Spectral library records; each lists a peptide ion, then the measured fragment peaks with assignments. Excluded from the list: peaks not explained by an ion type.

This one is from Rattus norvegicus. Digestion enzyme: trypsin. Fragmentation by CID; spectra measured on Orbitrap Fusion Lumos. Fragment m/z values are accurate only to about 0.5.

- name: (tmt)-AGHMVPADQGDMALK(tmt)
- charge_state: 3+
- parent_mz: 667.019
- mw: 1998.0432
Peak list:
- 376.3|29 = y1
- 377.3|2 = y1 iso1
- 447.3|5 = b7^2
- 489.4|32 = y2
- 490.3|3 = y2 iso1
- 495.3|5 = b3
- 504.7|10 = b8^2
- 560.4|19 = y3
- 561.2|3 = y3 iso1
- 568.9|12 = b9^2
- 597.4|6 = b10^2
- 626.3|6 = b4
- 629.0|11 = y10-18^2
- 638.0|100 = y10^2
- 654.8|29 = b11^2
- 687.5|3 = y11^2
- 691.5|13 = y4
- 692.5|2 = y4 iso1
- 720.5|32 = b12^2
- 725.4|67 = b5
- 726.4|12 = b5 iso1
- 755.9|60 = b13^2
- 806.5|6 = y5
- 812.4|32 = b14^2
- 863.4|13 = y6
- 864.4|3 = y6 iso1
- 893.5|2 = b7
- 991.6|6 = y7
- 992.5|1 = y7 iso1
- 1008.5|5 = b8
- 1009.4|1 = b8 iso1
- 1106.6|3 = y8
- 1274.7|5 = y10
- 1275.6|1 = y10 iso1
END
ID confidence: 0.99

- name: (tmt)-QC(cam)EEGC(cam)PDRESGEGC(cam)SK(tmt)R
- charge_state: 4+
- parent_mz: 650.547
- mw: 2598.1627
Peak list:
- 358.2|7 = b1
- 418.8|59 = y5^2
- 465.8|51 = y10^3
- 518.2|8 = b2
- 555.5|17 = y8^2
- 608.9|100 = y14^3
- 619.3|42 = y3 or a3
- 681.5|4 = b9^2
- 746.0|6 = b10^2
- 748.3|22 = y17^3
- 776.4|27 = b4
- 777.4|9 = b4 iso1
- 795.7|24 = y12-17^2
- 809.1|39 = b12-18^2 or b17^3
- 833.5|10 = b5
- 834.4|3 = b5 iso1
- 882.5|53 = b13^2
- 911.1|7 = b14^2
- 993.4|7 = b6
- 994.3|2 = b6 iso1
- 1205.5|9 = b8
- 1206.5|4 = b8 iso1
END
ID confidence: 0.99